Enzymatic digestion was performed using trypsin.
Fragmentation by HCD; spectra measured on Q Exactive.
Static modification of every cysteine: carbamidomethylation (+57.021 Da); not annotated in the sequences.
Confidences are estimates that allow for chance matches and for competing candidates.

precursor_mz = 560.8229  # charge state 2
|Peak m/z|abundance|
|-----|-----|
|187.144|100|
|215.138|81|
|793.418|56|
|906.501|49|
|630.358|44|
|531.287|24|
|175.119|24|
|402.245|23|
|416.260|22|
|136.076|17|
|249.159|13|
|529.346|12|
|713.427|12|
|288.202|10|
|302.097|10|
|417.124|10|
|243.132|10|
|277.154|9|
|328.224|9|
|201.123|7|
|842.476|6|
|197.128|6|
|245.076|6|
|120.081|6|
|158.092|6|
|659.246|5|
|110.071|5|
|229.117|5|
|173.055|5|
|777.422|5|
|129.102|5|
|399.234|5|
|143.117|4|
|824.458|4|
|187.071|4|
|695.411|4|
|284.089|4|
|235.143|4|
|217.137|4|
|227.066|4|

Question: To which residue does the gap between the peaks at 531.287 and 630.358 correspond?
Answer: The residue matching the gap of 99.071 is valine (V), residue mass 99.068.

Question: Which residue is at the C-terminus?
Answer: Arginine, symbol R.

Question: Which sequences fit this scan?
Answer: TLLYVEGLGR
Posterior probability: 99%

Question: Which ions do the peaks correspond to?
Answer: 136.076 Imm-Y | 158.092 y1-NH3 | 175.119 y1 | 187.071 internal-EG | 187.144 a2 | 197.128 b2-H2O | 201.123 internal-VE-CO | 215.138 b2 | 229.117 internal-VE | 249.159 internal-LY-CO | 277.154 internal-LY | 328.224 b3 | 402.245 y4 | 531.287 y5 | 630.358 y6 | 793.418 y7 | 906.501 y8

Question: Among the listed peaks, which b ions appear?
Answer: b2 and b3.

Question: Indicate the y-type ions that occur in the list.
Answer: y1, y4, y5, y6, y7 and y8.

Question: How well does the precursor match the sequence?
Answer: Expected m/z 560.8217; deviation +2.2 ppm.